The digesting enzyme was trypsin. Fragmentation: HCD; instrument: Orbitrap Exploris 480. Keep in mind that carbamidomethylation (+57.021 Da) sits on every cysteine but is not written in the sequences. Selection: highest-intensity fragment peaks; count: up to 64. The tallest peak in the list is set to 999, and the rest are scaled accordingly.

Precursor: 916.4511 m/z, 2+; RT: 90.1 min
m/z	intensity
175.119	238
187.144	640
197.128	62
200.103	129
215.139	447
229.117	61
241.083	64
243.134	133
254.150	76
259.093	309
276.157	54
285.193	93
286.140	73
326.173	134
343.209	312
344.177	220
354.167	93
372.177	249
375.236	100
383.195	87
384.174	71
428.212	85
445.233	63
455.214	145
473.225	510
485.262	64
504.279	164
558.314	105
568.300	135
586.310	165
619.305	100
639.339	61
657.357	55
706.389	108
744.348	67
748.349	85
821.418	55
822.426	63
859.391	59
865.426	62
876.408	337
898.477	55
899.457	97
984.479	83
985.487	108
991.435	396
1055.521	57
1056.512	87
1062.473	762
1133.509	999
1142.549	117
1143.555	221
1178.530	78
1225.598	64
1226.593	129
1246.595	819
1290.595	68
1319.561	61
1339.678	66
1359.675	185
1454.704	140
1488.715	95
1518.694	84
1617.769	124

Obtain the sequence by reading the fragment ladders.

Precursor at m/z 916.4511 and 2+, hence neutral mass 1830.888 Da.

y fragments, read from the C-terminus, starting with one water and one proton (19.018):
y1 175.119: +156.101 = R
y3 375.236: +200.117 = a gap consistent with L/I + S, or T + V
y4 504.279: +129.043 = E
y5 619.305: +115.026 = D
y6 748.349: +129.044 = E
y7 876.408: +128.059 = Q
y8 991.435: +115.027 = D
y9 1062.473: +71.038 = A
y10 1133.509: +71.036 = A
y11 1246.595: +113.086 = L/I
y12 1359.675: +113.080 = L/I
y13 1488.715: +129.040 = E
y14 1617.769: +129.054 = E
Subtract the last y ion from the whole peptide (MH+): 214.13 = a gap consistent with L/I + T

Reading the b ions from the N-terminus, with a proton (1.007) as the start:
b2 215.139: +214.132 = a gap consistent with L/I + T
b4 473.225: +258.086 = maybe E + E
b5 586.310: +113.085 = L/I

Result: {214.132}EELLAADQEDE{200.117}R, incomplete where a mass is shown. Read L as L or I.

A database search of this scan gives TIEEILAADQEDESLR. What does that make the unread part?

214.132 = TI (calculated 214.132)
200.117 = SL (calculated 200.116)
Total: 1830.885 Da calculated, 1830.888 Da from the precursor.

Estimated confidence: 0.99
Annotation: 175.12 -> y1; 187.14 -> a2; 197.13 -> b2-H2O; 215.14 -> b2; 241.08 -> EE-H2O internal; 243.13 -> IE internal; 259.09 -> EE internal; 326.17 -> b3-H2O; 354.17 -> IEE-H2O internal; 372.18 -> IEE internal; 375.24 -> y3; 445.23 -> a4; 455.21 -> b4-H2O; 473.23 -> b4; 485.26 -> IEEI internal; 504.28 -> y4; 558.31 -> a5; 568.30 -> b5-H2O; 586.31 -> b5; 619.31 -> y5; 748.35 -> y6; 876.41 -> y7; 991.44 -> y8; 1062.47 -> y9; 1133.51 -> y10; 1246.60 -> y11; 1359.68 -> y12; 1488.72 -> y13; 1617.77 -> y14